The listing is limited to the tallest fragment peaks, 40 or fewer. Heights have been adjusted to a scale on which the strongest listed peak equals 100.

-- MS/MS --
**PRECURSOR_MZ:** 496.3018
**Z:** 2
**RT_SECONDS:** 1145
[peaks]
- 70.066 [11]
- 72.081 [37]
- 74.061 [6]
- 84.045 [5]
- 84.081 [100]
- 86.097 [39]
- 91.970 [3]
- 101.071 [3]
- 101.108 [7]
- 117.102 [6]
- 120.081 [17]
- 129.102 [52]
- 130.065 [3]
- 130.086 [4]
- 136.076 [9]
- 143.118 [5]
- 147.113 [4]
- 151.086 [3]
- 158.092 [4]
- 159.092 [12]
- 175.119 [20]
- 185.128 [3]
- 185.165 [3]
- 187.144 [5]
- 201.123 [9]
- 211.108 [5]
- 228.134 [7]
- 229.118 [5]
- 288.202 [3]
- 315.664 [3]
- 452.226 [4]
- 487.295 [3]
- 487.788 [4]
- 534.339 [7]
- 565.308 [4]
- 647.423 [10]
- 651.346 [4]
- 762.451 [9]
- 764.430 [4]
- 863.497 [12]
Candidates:
1. KTDLFVLR [very strong, 99%]
Chemical formula: C46H78N12O12
Intensity explained: 61%
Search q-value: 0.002
Neutral mass: 990.589 Da
Order not shown by the fragments: F5-V6
Annotated peaks: 84.081 -> imm(K-NH3); 86.097 -> imm(L/I); 72.081 -> imm(V); 175.119 -> y1; 120.081 -> imm(F); 863.497 -> y7; 647.423 -> y5; 762.451 -> y6; 101.108 -> a1; 534.339 -> y4; 74.061 -> imm(T); 487.788 -> precursor-NH3++; 158.092 -> y1-NH3; 487.295 -> precursor-H2O++; 288.202 -> y2

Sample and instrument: The proteins were cleaved with trypsin. MS instrument: Q Exactive | fragmentation: HCD.